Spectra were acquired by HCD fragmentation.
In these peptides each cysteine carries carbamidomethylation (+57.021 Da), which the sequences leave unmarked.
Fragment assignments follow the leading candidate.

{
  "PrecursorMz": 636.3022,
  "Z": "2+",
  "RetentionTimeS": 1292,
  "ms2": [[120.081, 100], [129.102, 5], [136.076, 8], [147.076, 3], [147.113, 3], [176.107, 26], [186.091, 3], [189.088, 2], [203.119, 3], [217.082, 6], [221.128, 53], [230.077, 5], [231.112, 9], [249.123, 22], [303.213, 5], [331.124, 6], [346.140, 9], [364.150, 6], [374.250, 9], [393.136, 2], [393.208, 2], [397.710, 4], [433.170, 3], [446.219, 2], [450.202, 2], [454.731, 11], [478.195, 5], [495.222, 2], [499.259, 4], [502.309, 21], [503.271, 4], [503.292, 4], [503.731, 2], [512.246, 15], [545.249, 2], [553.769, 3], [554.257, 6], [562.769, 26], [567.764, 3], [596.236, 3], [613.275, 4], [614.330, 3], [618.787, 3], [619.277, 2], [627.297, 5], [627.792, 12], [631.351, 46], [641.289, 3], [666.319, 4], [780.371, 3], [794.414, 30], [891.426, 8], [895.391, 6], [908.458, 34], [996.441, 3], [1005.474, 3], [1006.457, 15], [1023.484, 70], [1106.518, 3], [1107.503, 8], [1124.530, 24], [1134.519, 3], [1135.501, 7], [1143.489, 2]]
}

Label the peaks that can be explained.
immonium F 120.081, y1-H2O 129.102, immonium Y 136.076, y1 147.113, int. TD-CO 189.088, int. TD 217.082, a2 221.128, int. DN 230.077, b2-H2O 231.112, b2 249.123, y2 303.213, int. TDN 331.124, b3-H2O 346.140, b3 364.150, y3 374.250, y6++ 397.710, y7-NH3++ 446.219, y7++ 454.731, b4 478.195, y4 502.309, y8-NH3++ 503.731, y8++ 512.246, y9-H2O++ 553.769, y9++ 562.769, y5-NH3 614.330, parent-H2O++ 627.297, parent-NH3++ 627.792, y5 631.351, y6 794.414, y7-NH3 891.426, y7 908.458, y8-H2O 1005.474, y8-NH3 1006.457, y8 1023.484, y9-H2O 1106.518, y9 1124.530

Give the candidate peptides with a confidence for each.
FTDNYEQARK
Estimated probability: 99%

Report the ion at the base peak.
Ion immonium F is the peak at m/z 120.081: the immonium ion of phenylalanine.

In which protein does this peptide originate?
GDP-L-fucose synthase (GFUS, Q13630), residues 312 to 321.